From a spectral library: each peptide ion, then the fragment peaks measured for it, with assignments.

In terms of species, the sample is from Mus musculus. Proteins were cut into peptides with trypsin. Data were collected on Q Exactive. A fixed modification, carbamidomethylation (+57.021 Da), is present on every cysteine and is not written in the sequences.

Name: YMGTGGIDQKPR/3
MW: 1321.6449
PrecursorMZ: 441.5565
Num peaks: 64
101.072 9 Imm-Q
102.056 6
104.053 19 Imm-M
110.072 37
112.087 6 Imm-R-NH3
113.072 9
115.087 4
119.050 6
120.081 31
129.103 37
130.087 10
131.082 11 internal GT-CO
132.078 4
136.076 100 Imm-Y
141.066 7 internal GT-H2O
143.119 8 internal GI-CO
147.044 4
147.113 16
158.092 4 y1-NH3
159.077 10 internal GT
167.081 4
171.113 5 internal GI
171.150 12
174.092 7
175.119 31 y1
182.130 5
183.113 10
197.128 4
198.088 5 internal GTG-H2O
200.139 5
201.124 5
203.068 4
203.121 6
216.098 4 internal GTG
219.113 76
228.134 5 internal GGI
240.135 5
255.146 8 y2-NH3
255.662 4
267.117 34 a2
272.172 29 y2
301.130 4
322.181 5 y5^2+
329.183 4 internal TGGI
343.209 6
400.266 8 y3
407.235 4 y7^2+
431.727 5
435.744 13 y8^2+
496.253 4
506.271 8 y10-NH3^2+
514.779 10 y10^2+
528.328 21 y4
580.308 6
586.297 6
590.264 6
597.303 5
605.820 17
643.354 26 y5
653.339 7
743.373 7
813.461 5 y7
862.444 4
870.481 16 y8
Reliability: almost certain, 99%

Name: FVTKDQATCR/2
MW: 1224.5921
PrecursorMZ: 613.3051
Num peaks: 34
91.929 9
110.072 36
112.087 7 Imm-R-NH3
120.081 80 Imm-F
129.103 86
158.092 6 y1-NH3
175.119 52 y1
212.140 9 internal TK-H2O
219.150 100 a2
226.119 9
230.150 37 internal TK
244.166 8
247.144 27 b2
326.128 16
372.224 22
439.711 8 y7^2+
490.235 32 y8^2+
496.066 7
499.300 42
507.236 10 y4
511.324 7
514.039 22
514.121 30
540.272 6
541.764 6
552.834 9
568.494 10
568.577 12
576.349 21
587.860 8
635.291 34 y5
750.323 71 y6
878.422 8 y7
979.463 41 y8
Reliability: almost certain, 99%